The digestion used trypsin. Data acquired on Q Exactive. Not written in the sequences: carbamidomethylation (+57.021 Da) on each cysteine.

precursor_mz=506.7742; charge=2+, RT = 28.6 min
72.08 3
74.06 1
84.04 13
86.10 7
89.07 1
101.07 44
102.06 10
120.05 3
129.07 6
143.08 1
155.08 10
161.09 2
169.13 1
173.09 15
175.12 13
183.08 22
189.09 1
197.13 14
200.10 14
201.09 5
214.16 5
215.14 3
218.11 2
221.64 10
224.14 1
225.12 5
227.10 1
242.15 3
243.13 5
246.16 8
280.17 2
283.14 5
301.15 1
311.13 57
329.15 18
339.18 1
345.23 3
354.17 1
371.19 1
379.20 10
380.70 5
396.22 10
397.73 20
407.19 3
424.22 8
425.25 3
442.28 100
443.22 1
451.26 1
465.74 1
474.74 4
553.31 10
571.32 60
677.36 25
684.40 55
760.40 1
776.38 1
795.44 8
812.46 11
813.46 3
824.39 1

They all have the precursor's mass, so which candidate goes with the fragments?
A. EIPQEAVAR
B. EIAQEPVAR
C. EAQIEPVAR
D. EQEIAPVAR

Candidate C. Matching b and y ions: 4 for A, 7 for B, 10 for C and 5 for D.

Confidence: 99%
Fragment ions: immonium V = 72.08, immonium E-18 = 84.04, immonium L/I = 86.10, immonium Q = 101.07, a1 = 102.06, int. PV-28 = 169.13, a2 = 173.09, y1 = 175.12, b2-18 = 183.08, int. PV = 197.13, int. AQ = 200.10, b2 = 201.09, int. QI-28 = 214.16, int. IE-28 = 215.14, y4^2+ = 221.64, int. IE-18 = 225.12, int. EP = 227.10, int. QI = 242.15, int. IE = 243.13, y2 = 246.16, a3 = 301.15, b3-18 = 311.13, b3 = 329.15, y3 = 345.23, int. QIE = 371.19, y7-18^2+ = 397.73, b4-18 = 424.22, y4-17 = 425.25, y4 = 442.28, y5-18 = 553.31, y5 = 571.32, y6 = 684.40, y7-17 = 795.44, y7 = 812.46